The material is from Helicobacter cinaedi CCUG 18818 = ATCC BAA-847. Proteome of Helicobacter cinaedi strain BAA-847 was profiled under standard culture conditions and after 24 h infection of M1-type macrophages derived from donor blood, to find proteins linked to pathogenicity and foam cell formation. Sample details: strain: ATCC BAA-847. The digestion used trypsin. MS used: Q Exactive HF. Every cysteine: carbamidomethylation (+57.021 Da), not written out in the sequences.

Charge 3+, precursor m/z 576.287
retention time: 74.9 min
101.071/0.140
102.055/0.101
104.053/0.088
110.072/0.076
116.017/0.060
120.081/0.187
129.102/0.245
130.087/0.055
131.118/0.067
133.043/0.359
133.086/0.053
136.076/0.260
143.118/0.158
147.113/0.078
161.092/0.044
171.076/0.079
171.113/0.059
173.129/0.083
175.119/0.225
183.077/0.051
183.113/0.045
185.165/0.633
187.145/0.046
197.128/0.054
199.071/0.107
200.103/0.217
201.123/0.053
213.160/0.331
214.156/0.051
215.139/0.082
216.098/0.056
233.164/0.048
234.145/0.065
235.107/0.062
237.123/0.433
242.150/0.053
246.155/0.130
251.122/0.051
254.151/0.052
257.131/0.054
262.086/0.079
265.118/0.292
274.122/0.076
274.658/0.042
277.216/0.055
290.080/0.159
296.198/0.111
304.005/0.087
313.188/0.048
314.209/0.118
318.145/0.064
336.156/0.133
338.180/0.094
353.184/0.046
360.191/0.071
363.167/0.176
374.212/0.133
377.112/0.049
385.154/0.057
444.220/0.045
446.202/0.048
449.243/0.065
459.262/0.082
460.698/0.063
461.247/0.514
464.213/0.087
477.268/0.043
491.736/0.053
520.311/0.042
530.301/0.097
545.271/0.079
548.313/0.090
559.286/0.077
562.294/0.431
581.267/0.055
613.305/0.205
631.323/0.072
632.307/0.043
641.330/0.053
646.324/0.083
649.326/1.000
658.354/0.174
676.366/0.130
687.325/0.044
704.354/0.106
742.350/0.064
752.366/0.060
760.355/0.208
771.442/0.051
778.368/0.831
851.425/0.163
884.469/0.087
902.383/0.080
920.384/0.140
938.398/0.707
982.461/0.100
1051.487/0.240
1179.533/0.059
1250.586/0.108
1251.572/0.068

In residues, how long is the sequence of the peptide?
Number of residues: 15.

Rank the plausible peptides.
VLTYAQLCESTSQAR
Reliability: 0.99

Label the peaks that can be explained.
175.12 is y1, 246.16 is y2, 374.21 is y3, 461.25 is y4, 562.29 is y5, 649.33 is y6, 778.37 is y7, 938.40 is y8, 1051.49 is y9, 1179.53 is y10, 1250.59 is y11, 213.16 is b2, 314.21 is b3, 477.27 is b4, 548.31 is b5, 676.37 is b6, 444.22 is y4-NH3, 545.27 is y5-NH3, 631.32 is y6-H2O, 760.36 is y7-H2O, 920.38 is y8-H2O, 460.70 is y8-H2O(2+), 581.27 is y10-H2O(2+), 296.20 is b3-H2O, 459.26 is b4-H2O, 530.30 is b5-H2O, 658.35 is b6-H2O, 771.44 is b7-H2O, 185.17 is a2, 520.31 is a5, 187.15 is internal LT-CO, 197.13 is internal LT-H2O, 200.10 is internal AQ, 214.16 is internal QL-CO, 215.14 is internal LT, 216.10 is internal SQ, 235.11 is internal YA, 237.12 is internal TY-CO, 242.15 is internal QL, 262.09 is internal CE-CO, 265.12 is internal TY, 274.12 is internal LC, 290.08 is internal CE, 313.19 is internal AQL, 318.15 is internal TYA-H2O, 336.16 is internal TYA, 363.17 is internal YAQ, 377.11 is internal CES, 464.21 is internal TYAQ, 101.07 is imm(Q), 102.06 is imm(E), 133.04 is imm(C(cam)), 136.08 is imm(Y)

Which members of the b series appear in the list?
b2, b3, b4, b5 and b6.

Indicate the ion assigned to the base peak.
The ion y6 accounts for m/z 649.326: the last 6 residues (STSQAR), charge 1+.

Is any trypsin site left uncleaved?
It has none.

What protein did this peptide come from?
Tyrosine--tRNA ligase (tyrS, A0AAI8MLB8), residues 344 to 358.